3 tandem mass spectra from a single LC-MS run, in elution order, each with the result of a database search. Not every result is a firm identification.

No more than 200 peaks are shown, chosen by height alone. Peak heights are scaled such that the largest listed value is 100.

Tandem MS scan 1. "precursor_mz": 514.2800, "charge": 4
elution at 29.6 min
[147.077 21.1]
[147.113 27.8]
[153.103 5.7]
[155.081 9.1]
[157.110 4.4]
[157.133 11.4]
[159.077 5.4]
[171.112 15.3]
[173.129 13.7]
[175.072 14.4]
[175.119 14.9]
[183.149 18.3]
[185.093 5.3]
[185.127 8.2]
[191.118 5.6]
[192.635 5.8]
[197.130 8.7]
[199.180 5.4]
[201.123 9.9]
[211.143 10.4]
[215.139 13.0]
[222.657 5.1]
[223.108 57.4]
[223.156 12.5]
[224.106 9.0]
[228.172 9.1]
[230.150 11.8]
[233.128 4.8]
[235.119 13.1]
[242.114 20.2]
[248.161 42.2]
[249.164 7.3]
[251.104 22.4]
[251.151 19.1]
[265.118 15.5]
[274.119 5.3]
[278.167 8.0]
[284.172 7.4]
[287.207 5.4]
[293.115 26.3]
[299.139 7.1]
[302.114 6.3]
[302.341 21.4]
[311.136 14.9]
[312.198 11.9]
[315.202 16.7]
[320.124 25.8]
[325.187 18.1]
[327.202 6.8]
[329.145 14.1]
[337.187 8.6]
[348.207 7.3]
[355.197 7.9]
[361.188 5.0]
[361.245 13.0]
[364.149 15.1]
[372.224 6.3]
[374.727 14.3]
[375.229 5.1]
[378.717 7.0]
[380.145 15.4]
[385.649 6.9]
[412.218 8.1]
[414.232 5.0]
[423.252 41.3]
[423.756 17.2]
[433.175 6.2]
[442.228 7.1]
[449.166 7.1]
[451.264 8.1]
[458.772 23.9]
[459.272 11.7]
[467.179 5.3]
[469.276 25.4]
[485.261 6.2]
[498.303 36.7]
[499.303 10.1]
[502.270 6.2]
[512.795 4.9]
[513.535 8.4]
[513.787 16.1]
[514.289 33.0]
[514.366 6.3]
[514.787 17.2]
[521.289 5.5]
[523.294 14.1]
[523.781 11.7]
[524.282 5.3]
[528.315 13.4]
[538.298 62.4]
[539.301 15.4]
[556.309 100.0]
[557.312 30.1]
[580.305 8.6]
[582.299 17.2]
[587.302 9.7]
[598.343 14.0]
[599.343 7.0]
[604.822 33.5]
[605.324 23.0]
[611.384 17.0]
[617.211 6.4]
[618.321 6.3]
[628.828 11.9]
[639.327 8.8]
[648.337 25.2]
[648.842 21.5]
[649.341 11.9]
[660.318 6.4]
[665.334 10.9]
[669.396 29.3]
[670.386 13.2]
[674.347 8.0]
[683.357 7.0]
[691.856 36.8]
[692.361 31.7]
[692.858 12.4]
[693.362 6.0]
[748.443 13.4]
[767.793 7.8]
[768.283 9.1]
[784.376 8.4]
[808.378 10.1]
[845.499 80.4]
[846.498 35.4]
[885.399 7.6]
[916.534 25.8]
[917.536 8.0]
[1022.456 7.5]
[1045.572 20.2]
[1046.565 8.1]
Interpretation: no peptide assigned
Some peaks fit a peptide that may have been co-isolated: KVSPGSISSYEAPHIHITK [z=4] - 147.113 -> y1, 228.172 -> b2, 248.161 -> y2, 315.202 -> b3, 361.245 -> y3, 469.276 -> b5, 498.303 -> y4, 556.309 -> b6, 611.384 -> y5, 669.396 -> b7, 748.443 -> y6, 845.499 -> y7, 916.534 -> y8, 1045.572 -> y9

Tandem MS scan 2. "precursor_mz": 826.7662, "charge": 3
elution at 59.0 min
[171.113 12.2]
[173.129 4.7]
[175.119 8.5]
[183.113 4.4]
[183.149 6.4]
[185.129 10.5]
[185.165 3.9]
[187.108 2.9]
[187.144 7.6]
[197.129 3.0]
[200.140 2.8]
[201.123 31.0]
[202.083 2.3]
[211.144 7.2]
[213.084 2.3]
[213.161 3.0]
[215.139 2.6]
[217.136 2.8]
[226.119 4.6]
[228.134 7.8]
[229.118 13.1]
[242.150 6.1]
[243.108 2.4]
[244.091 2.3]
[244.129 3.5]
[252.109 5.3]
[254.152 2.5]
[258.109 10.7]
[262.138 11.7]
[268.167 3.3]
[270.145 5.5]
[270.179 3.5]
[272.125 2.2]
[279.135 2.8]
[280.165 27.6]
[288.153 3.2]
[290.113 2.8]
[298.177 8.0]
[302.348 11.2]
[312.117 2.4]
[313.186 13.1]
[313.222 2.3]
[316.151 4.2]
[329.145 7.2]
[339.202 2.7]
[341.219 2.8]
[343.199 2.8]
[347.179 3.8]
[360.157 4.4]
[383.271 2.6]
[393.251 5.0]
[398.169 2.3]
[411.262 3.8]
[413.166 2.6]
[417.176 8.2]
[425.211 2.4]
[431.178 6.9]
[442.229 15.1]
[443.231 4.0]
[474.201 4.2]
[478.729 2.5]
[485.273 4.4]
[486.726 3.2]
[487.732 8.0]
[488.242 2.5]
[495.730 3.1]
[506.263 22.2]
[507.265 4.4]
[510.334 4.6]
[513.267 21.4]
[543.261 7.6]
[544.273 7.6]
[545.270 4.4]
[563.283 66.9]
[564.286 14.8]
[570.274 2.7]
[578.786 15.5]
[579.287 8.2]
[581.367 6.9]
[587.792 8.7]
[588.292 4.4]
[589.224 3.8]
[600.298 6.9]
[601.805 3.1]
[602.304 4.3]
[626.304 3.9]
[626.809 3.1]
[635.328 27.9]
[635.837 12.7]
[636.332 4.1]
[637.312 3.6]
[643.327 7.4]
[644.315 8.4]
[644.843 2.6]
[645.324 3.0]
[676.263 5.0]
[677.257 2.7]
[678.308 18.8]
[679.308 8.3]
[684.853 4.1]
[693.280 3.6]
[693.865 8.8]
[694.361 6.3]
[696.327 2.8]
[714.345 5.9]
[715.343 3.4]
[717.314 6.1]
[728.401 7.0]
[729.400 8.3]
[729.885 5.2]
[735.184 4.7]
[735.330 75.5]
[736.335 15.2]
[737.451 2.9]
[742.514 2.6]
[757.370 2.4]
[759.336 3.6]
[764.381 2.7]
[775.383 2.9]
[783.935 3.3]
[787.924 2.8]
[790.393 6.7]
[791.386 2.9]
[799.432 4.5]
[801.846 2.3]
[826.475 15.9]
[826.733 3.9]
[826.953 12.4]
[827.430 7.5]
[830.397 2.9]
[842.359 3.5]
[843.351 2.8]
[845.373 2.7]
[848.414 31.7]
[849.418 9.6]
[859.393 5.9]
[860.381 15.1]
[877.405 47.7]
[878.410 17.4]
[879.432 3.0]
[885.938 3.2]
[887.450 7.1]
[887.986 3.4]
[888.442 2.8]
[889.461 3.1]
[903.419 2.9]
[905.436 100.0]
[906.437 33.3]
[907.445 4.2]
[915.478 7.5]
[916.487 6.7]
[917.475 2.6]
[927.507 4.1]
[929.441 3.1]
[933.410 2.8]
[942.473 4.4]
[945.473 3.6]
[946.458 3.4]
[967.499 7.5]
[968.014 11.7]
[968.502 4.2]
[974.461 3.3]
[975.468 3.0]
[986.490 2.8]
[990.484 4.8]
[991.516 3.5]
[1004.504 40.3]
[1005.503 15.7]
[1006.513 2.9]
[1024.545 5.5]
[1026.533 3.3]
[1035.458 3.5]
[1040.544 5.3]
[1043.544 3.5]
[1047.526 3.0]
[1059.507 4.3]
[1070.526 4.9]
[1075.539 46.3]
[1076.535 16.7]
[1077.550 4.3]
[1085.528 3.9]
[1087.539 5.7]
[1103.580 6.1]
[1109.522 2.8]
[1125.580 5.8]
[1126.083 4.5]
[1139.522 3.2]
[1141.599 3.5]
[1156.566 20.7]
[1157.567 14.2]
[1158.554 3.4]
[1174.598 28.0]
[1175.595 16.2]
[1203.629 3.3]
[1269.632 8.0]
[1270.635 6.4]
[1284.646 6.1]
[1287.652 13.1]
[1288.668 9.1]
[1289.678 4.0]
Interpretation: no peptide assigned

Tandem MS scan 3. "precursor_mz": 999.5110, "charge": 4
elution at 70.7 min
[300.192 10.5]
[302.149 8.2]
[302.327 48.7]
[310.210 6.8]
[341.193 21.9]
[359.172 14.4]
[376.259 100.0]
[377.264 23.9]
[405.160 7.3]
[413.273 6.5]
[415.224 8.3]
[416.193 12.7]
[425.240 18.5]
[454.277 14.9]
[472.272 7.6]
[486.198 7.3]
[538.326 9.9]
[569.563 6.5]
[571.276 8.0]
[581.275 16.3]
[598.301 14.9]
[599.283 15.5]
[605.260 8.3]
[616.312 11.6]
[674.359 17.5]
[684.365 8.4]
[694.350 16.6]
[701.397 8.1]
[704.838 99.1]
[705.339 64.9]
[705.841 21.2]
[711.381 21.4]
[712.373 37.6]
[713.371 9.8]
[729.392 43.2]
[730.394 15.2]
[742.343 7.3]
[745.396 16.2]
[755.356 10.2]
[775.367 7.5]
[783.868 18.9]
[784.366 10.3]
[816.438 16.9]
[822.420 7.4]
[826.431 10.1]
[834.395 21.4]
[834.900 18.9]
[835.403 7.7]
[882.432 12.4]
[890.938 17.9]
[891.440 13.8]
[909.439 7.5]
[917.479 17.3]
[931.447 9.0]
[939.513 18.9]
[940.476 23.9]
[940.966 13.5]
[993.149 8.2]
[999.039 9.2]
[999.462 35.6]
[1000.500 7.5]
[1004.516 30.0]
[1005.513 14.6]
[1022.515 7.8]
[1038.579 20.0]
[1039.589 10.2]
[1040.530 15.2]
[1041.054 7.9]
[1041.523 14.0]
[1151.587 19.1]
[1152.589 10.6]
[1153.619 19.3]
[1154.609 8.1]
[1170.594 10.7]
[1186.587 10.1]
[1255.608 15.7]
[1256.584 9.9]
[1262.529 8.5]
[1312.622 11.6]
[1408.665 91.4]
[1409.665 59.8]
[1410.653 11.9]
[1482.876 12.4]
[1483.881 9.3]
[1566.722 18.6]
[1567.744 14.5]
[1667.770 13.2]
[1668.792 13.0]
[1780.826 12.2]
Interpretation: unidentified

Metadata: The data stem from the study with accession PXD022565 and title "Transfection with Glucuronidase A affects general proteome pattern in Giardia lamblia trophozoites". Sampled organism(s): Giardia duodenalis assemblage B. Digestion: trypsin. Instrument: Q Exactive HF; fragmentation: HCD.